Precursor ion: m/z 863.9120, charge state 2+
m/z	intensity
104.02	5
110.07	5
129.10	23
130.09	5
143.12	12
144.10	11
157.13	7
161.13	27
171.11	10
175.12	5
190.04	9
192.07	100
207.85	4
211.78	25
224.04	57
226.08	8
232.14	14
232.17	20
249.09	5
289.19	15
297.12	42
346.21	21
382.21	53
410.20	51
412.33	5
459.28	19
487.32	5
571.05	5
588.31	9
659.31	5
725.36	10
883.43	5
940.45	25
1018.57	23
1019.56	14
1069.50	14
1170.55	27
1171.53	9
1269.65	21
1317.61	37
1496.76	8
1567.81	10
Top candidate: (-17.03)-QNAIFTEGASHENIGR
Match probability: 99%
Also possible: nothing close
Modified residues: cyclisation to pyroglutamate on the N-terminus
Chemical formula: C73H111N23O26
Calculated mass: 1725.8071 Da
Cleavages seen: 11 of 15
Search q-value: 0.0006
From protein: Immunity protein YobK (yobK, O34596)
Location: 15-30
Taxon: Bacillus subtilis
Measured neutral mass: 1725.809 Da
Order not shown by the fragments: Q1-N2, A9-S10, E12-I14
Fragment assignments: 382.21 a4, 410.20 b4, 297.12 b3, 1317.61 y12, 1170.55 y11, 940.45 y9, 1069.50 y10, 232.14 y2, 725.36 y6, 588.31 y5, 226.08 b2, 659.31 y12++, 883.43 y8, 110.07 imm H, 175.12 y1

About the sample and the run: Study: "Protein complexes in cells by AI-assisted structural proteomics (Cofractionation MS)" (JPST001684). Sample origin: Bacillus subtilis subsp. subtilis str. 168. Sample details: strain: 168. The enzyme used for digestion was trypsin. Data acquired on Q Exactive.